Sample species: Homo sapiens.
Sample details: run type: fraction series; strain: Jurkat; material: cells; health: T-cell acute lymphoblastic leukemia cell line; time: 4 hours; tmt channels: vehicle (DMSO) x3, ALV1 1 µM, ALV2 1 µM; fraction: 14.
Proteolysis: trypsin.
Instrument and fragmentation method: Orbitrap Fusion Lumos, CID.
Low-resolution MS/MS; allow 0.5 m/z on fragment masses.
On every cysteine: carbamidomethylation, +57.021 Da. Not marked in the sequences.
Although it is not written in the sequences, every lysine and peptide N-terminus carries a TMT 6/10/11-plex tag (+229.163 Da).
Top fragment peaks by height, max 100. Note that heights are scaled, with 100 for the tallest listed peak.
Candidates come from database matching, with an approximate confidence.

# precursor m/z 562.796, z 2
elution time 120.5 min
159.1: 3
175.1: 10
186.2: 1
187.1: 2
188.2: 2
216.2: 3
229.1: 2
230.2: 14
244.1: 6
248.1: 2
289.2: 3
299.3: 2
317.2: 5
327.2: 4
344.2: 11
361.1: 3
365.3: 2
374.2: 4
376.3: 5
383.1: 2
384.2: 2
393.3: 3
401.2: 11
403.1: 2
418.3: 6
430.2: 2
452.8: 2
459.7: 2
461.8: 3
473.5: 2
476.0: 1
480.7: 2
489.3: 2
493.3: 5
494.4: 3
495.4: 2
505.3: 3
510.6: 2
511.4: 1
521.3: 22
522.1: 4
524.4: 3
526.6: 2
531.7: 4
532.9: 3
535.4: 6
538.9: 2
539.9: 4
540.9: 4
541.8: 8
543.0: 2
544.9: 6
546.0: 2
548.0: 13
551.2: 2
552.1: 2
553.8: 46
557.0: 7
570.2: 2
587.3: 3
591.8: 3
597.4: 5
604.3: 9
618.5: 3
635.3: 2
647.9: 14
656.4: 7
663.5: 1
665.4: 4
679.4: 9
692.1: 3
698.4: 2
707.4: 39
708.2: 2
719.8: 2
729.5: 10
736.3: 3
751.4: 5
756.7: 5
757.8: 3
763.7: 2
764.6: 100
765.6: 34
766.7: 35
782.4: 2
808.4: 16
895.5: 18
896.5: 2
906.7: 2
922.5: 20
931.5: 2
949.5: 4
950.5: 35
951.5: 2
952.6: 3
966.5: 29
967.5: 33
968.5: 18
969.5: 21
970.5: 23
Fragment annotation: {"175.1": "y1", "361.1": "y2", "418.3": "y3", "604.3": "y4", "751.4": "y5", "808.4": "y6", "317.2": "b1", "374.2": "b2", "521.3": "b3", "707.4": "b4", "764.6": "b5", "950.5": "b6", "344.2": "y2-NH3", "401.2": "y3-NH3", "587.3": "y4-NH3", "289.2": "a1", "493.3": "a3", "679.4": "a4", "922.5": "a6", "553.8": "precursor-H2O++", "159.1": "imm(W)", "765.6": "b5 isotope", "951.5": "b6 isotope"}
Call: SGFWGWR, 99%
PTMs: only the fixed ones
Molecular formula: C52[13C]4H74N13[15N]O11
Calculated mass: 1123.5766 Da
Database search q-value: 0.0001
Source protein: Ankyrin repeat domain-containing protein 13A (ANKRD13A, Q8IZ07)
Measured neutral mass: 1123.577 Da
Order not fixed by the main ion series: none